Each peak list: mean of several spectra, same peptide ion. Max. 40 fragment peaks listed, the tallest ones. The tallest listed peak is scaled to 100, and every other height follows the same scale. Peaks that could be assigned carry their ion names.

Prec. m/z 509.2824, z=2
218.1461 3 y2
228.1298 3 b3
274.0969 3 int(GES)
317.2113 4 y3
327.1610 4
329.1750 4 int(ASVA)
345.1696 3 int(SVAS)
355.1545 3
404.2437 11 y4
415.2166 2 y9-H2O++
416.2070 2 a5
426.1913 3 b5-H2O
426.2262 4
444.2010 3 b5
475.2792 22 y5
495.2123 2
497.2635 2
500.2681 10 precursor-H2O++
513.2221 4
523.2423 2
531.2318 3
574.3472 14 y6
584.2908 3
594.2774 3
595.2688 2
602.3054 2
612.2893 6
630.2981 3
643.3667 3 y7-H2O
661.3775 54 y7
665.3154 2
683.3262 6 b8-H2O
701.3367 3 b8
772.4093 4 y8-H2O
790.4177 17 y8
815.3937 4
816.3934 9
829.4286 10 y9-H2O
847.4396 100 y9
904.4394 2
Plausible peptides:
- GLGESVASVAK	0.99
PTMs: none | Bonds covered: 8 of 10

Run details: Sample species: Zea mays. Fragmentation was carried out by CID.